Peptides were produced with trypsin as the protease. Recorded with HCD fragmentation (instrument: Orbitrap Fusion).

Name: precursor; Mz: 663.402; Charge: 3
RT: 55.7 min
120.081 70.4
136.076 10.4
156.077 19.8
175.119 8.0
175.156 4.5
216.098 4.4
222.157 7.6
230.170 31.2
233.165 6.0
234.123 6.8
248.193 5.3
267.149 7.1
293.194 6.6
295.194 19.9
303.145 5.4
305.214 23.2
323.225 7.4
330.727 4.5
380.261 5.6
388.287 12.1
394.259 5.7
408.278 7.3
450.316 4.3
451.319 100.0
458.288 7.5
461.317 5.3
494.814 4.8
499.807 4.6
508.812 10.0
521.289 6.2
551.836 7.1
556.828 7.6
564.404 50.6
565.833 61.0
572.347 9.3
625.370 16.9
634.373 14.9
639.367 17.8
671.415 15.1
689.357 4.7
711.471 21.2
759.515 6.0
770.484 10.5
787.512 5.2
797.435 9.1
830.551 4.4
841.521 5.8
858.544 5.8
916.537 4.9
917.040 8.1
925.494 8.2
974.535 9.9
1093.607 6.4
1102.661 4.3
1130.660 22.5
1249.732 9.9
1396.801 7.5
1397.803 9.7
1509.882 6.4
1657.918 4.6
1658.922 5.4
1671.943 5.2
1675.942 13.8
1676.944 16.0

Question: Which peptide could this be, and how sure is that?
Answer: [TMTpro]-RQVVAGTNFFIK[TMTpro]
ID confidence: very strong

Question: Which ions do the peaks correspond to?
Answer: 120.081 immonium F | 216.098 internal TN | 305.214 tag ion | 394.259 b(4)++ | 451.319 y(1) | 458.288 b(6)++ | 461.317 b(1) | 499.807 b(7)-H2O++ | 508.812 b(7)++ | 556.828 b(8)-H2O++ | 564.404 y(2) | 565.833 b(8)++ | 572.347 b(2)-NH3 | 639.367 b(9)++ | 671.415 b(3)-NH3 | 711.471 y(3) | 759.515 a(4) | 770.484 b(4)-NH3 | 787.512 b(4) | 830.551 a(5) | 841.521 b(5)-NH3 | 858.544 b(5) | 1102.661 a(8) | 1130.660 b(8) | 1509.882 y(11)-H2O

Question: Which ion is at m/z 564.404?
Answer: The annotation at m/z 564.404 is y(2), which stands for the last 2 residues (IK), charge 1+.